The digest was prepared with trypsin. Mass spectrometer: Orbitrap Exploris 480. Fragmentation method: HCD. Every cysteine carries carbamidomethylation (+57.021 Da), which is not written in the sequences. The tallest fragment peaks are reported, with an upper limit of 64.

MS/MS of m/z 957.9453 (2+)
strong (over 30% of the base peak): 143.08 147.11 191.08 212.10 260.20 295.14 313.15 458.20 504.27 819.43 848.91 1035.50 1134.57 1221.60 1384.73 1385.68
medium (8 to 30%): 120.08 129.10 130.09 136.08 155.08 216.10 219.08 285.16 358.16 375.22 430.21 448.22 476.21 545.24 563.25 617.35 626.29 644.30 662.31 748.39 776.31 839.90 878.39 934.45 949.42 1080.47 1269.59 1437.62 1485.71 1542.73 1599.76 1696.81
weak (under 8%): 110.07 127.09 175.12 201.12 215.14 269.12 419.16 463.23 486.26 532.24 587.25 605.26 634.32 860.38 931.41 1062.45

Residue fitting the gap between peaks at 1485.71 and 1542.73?
Delta = 57.02; match: glycine (G) (residue mass 57.02).

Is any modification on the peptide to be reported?
No.

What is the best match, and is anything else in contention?
SMPGGTYSVTDAMIEDLK [99%]

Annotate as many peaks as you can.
{"y1": 147.11, "y2": 260.20, "y3": 375.22, "y4": 504.27, "y5": 617.35, "y6": 748.39, "y7": 819.43, "y8": 934.45, "y9": 1035.50, "y10": 1134.57, "y11": 1221.60, "y13": 1485.71, "y14": 1542.73, "y15": 1599.76, "y16": 1696.81, "y16^2+": 848.91, "b2": 219.08, "y1-18": 129.10, "y1-17": 130.09, "y4-18": 486.26, "y16-18^2+": 839.90, "a2": 191.08, "precursor-17^2+": 949.42, "internal PG-28": 127.09, "internal PG": 155.08, "internal VT": 201.12, "internal PGG": 212.10, "internal GGT": 216.10, "internal PGGT": 313.15, "internal IED": 358.16, "internal TDAM": 419.16, "internal PGGTY": 476.21, "internal PGGTYS": 563.25, "immonium Y": 136.08}